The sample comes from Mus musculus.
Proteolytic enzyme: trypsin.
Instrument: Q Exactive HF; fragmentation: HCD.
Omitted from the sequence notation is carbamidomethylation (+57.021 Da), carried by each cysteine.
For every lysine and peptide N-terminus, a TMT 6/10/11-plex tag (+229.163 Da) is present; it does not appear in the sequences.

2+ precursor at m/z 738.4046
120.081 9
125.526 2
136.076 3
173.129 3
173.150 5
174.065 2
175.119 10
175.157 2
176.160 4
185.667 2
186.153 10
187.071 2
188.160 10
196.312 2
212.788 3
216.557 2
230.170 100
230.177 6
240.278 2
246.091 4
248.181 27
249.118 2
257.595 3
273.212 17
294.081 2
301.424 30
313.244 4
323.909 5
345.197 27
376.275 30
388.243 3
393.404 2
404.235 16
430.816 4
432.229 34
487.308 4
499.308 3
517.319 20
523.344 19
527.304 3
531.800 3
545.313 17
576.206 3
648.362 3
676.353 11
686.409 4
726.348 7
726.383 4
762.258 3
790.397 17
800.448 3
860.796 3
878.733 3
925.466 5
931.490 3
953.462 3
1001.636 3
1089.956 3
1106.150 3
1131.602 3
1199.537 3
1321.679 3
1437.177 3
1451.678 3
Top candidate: DSIMNYFK (0.99)
Elemental formula: C62[13C]8H108N12[15N]2O18S
Calculated mass: 1474.7896 Da
Error: +3.4 ppm
Explained intensity: 60%
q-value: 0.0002
Source protein: Peroxisomal carnitine O-octanoyltransferase (Crot, Q9DC50)
Protein positions: 174-181
Protein's organism: Mus musculus
Observed mass: 1474.795 Da
Order taken from the database: none
Peaks accounted for: 120.081 immonium F | 136.076 immonium Y | 230.170 tag ion | 246.091 MN internal | 345.197 b1 | 376.275 y1 | 404.235 a2 | 432.229 b2 | 517.319 a3 | 523.344 y2 | 527.304 b3-H2O | 545.313 b3 | 648.362 a4 | 676.353 b4 | 686.409 y3 | 790.397 b5 | 800.448 y4 | 925.466 a6 | 931.490 y5 | 953.462 b6 | 1131.602 y7